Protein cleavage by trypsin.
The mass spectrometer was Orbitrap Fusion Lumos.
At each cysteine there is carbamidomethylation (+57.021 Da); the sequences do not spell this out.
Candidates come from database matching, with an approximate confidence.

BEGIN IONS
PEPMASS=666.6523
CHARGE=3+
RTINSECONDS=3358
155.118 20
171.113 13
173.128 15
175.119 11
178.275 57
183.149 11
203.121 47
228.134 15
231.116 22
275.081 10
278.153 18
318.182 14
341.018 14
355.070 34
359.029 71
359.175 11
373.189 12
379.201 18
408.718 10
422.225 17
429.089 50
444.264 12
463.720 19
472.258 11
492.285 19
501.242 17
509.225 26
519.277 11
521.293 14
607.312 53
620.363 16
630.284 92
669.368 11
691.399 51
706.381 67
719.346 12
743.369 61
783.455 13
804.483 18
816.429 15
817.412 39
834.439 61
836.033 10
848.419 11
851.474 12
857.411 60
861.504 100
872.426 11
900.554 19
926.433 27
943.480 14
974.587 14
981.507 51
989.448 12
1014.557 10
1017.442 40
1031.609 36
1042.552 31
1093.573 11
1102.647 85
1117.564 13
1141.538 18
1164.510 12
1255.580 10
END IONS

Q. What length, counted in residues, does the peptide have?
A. 16 residues.

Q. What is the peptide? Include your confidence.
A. RENTELNCFQVDLTMK [99%]

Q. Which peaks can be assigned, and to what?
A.
internal LN 228.134
internal NC 275.081
y2 278.153
y3 379.201
y7-H2O++ 408.718
y4 492.285
b4 501.242
b8++ 509.225
y5 607.312
b5 630.284
y6 706.381
b6 743.369
y7-H2O 816.429
y7-NH3 817.412
y7 834.439
b7 857.411
y8 981.507
a8 989.448
b8 1017.442
y9 1141.538
b9 1164.510
y10 1255.580

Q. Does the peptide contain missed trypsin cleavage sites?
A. The enzyme failed to cut after R1, giving a count of 1.

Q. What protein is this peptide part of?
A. Mitochondrial morphogenesis protein SLD7 (SLD7, Q08457), residues 111 to 126.